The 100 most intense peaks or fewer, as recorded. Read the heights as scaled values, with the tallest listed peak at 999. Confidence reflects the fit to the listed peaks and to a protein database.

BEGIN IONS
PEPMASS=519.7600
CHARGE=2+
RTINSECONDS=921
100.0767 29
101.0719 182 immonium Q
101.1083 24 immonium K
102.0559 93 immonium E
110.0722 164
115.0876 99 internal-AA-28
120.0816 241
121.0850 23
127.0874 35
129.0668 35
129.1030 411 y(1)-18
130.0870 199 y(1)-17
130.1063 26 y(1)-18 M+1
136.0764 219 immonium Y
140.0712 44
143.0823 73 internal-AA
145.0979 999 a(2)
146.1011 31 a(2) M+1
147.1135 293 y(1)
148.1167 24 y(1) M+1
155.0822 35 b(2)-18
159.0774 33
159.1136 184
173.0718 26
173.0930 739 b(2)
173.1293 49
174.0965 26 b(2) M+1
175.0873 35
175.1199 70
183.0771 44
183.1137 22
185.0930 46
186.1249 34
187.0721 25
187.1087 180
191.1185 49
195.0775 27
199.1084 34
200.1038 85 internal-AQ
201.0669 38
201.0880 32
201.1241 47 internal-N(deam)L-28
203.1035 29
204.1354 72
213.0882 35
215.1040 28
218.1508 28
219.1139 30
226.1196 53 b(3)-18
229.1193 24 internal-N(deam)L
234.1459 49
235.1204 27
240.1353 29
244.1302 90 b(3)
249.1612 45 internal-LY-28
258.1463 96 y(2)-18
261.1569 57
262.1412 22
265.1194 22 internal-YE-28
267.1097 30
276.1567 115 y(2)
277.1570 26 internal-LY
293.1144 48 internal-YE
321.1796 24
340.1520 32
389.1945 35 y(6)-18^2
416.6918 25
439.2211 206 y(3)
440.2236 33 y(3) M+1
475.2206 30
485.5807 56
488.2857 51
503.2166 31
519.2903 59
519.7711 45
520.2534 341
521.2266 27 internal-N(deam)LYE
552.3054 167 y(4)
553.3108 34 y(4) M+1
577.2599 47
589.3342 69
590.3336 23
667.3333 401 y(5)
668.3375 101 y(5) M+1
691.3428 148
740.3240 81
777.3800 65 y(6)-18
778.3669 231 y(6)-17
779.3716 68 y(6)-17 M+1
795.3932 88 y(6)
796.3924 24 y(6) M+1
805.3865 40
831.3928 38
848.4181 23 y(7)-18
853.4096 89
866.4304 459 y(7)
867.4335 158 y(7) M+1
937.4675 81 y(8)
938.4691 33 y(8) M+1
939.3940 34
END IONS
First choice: TAAQN(deam)LYEK
Confidence: 0.99
Calculated mass: 1037.5029 Da | Precursor mass error: +2.4 ppm | Source protein: Apolipoprotein C-II (APOC2, P02655) | Organism: Homo sapiens

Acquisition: The sample material stems from Homo sapiens. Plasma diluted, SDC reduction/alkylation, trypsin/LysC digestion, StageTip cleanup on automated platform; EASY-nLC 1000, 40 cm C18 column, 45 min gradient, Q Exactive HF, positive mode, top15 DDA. Sample details: material: blood plasma; clinical group: obesity; extract: undepleted plasma digest. Cleavage enzyme: trypsin. Note that fragmentation was by HCD.